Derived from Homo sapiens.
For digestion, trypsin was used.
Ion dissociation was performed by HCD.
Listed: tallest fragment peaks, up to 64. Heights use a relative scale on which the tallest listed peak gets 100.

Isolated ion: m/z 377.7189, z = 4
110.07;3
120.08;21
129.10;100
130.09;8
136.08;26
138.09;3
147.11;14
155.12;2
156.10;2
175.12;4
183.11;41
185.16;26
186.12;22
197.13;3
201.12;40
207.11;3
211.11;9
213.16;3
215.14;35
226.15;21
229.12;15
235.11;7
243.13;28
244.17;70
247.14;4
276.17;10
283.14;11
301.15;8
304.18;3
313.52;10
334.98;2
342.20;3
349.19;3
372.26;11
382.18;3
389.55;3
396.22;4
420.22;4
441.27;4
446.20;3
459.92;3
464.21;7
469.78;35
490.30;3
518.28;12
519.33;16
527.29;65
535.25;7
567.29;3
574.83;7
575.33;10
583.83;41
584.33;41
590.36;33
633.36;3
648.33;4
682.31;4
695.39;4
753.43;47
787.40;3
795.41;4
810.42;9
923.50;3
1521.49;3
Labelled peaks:
147.11,y1
244.17,y2
372.26,y3
519.33,y4
590.36,y5
753.43,y6
441.27,y7^2
469.78,y8^2
313.52,y8^3
527.29,y9^2
583.83,y10^2
389.55,y10^3
633.36,y11^2
243.13,b2
342.20,b3
129.10,y1-18
130.09,y1-17
226.15,y2-18
518.28,y9-18^2
574.83,y10-18^2
215.14,a2
185.16,internal-VI-28
186.12,internal-GK
201.12,internal-EV-28
207.11,internal-YA-28
211.11,internal-EV-18
213.16,internal-VI
229.12,internal-EV
235.11,internal-YA
276.17,internal-FK
301.15,internal-DGK
349.19,internal-GKY
382.18,internal-YAF
420.22,internal-GKYA
464.21,internal-DGKY
120.08,Imm-F
136.08,Imm-Y
575.33,y10-18^2+i
584.33,y10^2+i
Sequences that fit:
1) IEVIDGKYAFKPK (confident)
Modifications: none
Chemical formula: C72H114N16O19
Precursor mass error: +1.2 ppm
Matched intensity: 86%
Backbone bonds with an ion: 11 of 12
Neutral mass: 1506.846 Da
Stretches of unproven order: I1-E2